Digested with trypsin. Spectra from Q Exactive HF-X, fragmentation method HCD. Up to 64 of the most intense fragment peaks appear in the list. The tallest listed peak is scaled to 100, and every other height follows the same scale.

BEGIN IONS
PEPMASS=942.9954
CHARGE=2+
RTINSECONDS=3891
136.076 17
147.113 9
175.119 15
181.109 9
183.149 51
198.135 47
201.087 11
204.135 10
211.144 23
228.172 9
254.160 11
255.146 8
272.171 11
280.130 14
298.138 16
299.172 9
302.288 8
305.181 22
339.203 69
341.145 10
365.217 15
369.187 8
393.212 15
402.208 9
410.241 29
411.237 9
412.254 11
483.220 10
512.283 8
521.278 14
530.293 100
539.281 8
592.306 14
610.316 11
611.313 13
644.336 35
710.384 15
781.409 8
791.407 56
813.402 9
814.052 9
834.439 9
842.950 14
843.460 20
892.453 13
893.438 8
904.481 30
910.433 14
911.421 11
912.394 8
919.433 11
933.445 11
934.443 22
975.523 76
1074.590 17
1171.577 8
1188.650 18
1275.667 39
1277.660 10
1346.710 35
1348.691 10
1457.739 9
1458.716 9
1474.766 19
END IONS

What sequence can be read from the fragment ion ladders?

A neutral mass of 1883.976 Da follows from the precursor at m/z 942.9954 with charge 2+.

y series, read from the C-terminus, beginning at water plus a proton (19.018):
y1 147.113: +128.095 = K
y2 204.135: +57.022 = G
y3 305.181: +101.046 = T
y5 530.293: +225.112 = a gap consistent with P + Q
y6 644.336: +114.043 = N
y7 791.407: +147.071 = F
y8 904.481: +113.074 = L/I
y9 975.523: +71.042 = A
y10 1074.590: +99.067 = V
y11 1188.650: +114.060 = N
y12 1275.667: +87.017 = S
y13 1346.710: +71.043 = A
y14 1474.766: +128.056 = Q
Remaining mass between the last y ion and MH+: 410.22 = residues not identified by this step

b series (read from the N-terminus; start 1.007, a proton):
b2 201.087: +200.080 = a gap consistent with A + E
b3 298.138: +97.051 = P
b5 539.281: +241.143 = a gap consistent with L/I + Q
b6 610.316: +71.035 = A

From b 298.138, y 1474.766 and the neutral mass: 113.09 = L/I

Putting the steps together: [200.080]PLQASNVALFN[225.112]TGK. This is not a full sequence. L is written for L/I.

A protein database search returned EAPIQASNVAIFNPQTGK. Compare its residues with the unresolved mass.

EA weighs 200.080, for the gap of 200.080.
PQ weighs 225.111, for the gap of 225.112.
Whole peptide: calculated 1883.974 Da, measured 1883.976.

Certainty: 99%
Ion assignments: 147.11 = y1, 183.15 = PI-CO internal, 201.09 = b2, 204.14 = y2, 211.14 = PI internal, 280.13 = b3-H2O, 298.14 = b3, 305.18 = y3, 339.20 = PIQ internal, 393.21 = b4-H2O, 410.24 = APIQ internal, 512.28 = y5-H2O, 521.28 = b5-H2O, 530.29 = y5, 539.28 = b5, 592.31 = b6-H2O, 610.32 = b6, 611.31 = PIQASN internal, 644.34 = y6, 791.41 = y7, 834.44 = y16-NH3 2+, 842.95 = y16 2+, 892.45 = b9-H2O, 893.44 = b9-NH3, 904.48 = y8, 975.52 = y9, 1074.59 = y10, 1188.65 = y11, 1275.67 = y12, 1346.71 = y13, 1457.74 = y14-NH3, 1474.77 = y14